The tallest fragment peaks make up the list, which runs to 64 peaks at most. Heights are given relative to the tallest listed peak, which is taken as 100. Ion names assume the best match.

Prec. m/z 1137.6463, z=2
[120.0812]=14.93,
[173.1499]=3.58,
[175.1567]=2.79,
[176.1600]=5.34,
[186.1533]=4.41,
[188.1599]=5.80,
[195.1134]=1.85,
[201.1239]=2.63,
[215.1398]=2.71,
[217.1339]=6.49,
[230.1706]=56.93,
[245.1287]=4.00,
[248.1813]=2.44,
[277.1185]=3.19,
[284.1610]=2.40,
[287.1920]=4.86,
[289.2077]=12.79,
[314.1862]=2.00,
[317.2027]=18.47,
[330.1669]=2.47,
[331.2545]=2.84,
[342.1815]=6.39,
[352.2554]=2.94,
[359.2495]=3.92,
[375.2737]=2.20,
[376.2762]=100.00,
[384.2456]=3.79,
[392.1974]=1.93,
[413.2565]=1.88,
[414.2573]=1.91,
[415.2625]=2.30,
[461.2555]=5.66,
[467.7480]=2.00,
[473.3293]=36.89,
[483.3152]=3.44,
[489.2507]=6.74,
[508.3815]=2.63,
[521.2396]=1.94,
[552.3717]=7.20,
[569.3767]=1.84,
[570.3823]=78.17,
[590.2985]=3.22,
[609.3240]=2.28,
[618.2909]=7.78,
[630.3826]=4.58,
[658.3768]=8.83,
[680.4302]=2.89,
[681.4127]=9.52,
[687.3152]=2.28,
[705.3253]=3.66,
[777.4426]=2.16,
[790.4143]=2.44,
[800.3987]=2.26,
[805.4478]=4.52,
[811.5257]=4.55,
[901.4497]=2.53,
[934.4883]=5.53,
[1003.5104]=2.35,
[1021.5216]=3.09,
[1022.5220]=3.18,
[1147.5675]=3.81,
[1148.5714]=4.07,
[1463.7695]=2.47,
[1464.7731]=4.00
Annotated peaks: 120.0812 (immonium F); 195.1134 (internal-PP); 201.1239 (internal-SL); 215.1398 (internal-LT); 217.1339 (internal-PF-CO); 230.1706 (tag ion); 245.1287 (internal-PF); 277.1185 (internal-FE); 289.2077 (a1); 317.2027 (b1); 330.1669 (internal-ESL); 342.1815 (internal-PPF); 359.2495 (y1-NH3); 376.2762 (y1); 392.1974 (internal-PFF); 414.2573 (b2); 473.3293 (y2); 483.3152 (a3); 489.2507 (internal-PPFF); 521.2396 (internal-PFFE); 552.3717 (y3-H2O); 570.3823 (y3); 618.2909 (internal-PPFFE); 630.3826 (a4); 658.3768 (b4); 680.4302 (y4-H2O); 681.4127 (y4-NH3); 705.3253 (internal-PPFFES); 805.4478 (b5); 811.5257 (y5); 934.4883 (b6); 1003.5104 (b7-H2O); 1021.5216 (b7); 1022.5220 (b7 isotope); 1463.7695 (b11); 1464.7731 (b11 isotope)
Best match: [TMT6plex]-SPPFFESLTLDLQPPK[TMT6plex] (99%)
Formula: C102[13C]8H170N20[15N]2O29
Calculated mass: 2273.2713 Da
Error: +3.0 ppm
Share of listed intensity explained: 84%
Bonds covered: 10 of 15
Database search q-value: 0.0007
Species: Mus musculus
Order taken from the database: P3-F4, L8-D11, L12-Q13

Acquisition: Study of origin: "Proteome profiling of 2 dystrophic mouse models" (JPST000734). The specimen is from Mus musculus. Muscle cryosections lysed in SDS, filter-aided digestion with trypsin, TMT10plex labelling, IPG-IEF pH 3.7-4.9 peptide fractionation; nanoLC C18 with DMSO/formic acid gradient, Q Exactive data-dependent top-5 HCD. Experimental condition: strain: C57BL/6 background; material: tibialis anterior muscle; health: mixed: healthy and Duchenne muscular dystrophy models; multiplexed genotypes: wild type, mdx, mdx52 (3 mice each); fraction: IEF fraction 43. The digestion used trypsin. The spectra come from Q Exactive, and fragmentation was by HCD.